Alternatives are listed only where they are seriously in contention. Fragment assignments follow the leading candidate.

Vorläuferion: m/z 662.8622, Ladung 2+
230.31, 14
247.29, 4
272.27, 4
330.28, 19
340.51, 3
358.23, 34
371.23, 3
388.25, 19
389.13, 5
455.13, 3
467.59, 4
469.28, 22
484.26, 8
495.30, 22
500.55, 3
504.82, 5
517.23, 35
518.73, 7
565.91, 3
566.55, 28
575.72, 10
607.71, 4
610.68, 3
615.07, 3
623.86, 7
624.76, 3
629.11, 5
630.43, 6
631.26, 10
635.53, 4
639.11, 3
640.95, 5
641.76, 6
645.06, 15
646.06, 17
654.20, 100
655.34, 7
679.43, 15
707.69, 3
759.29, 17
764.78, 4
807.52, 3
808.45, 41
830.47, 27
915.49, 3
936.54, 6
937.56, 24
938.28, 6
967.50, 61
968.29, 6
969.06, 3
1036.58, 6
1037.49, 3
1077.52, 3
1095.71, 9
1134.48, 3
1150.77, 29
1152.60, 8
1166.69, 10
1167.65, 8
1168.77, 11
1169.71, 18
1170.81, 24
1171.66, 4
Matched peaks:
- y3 +VNR, 388.25
- y4 +E, 517.23
- y6 +LQ[+0.9840], 759.29
- y7 +A, 830.47
- y8 +H, 967.50
- y8(2+), 484.26
- b1 +[+229.1629]-Q, 358.23
- b2 +H, 495.30
- b4 +AL, 679.43
- b5 +Q[+0.9840], 808.45
- b6 +E, 937.56
- b6(2+), 469.28
- b7 +V, 1036.58
- b8 +N, 1150.77
- a1, 330.28
- p-H2O(2+), 654.20
- y3 iso1, 389.13
- b7 iso1, 1037.49
Candidate sequences:
1. [+229.1629]-QHALQ[+0.9840]EVNR (98%)
Calculated mass: 1323.7098 Da | Error: +0.0 ppm | Explained intensity: 60% | Cleavages seen: 8 of 8 | Species: Paratrimastix pyriformis | Order not shown by the fragments: none

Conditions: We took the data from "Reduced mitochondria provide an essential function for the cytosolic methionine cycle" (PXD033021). This one is from Paratrimastix pyriformis. The sample: material: cells; tmt channels: differential centrifugation subcellular fractions (LOPIT). For digestion, trypsin was used. Acquired on Orbitrap Fusion with CID. Fragment m/z values are accurate only to about 0.5.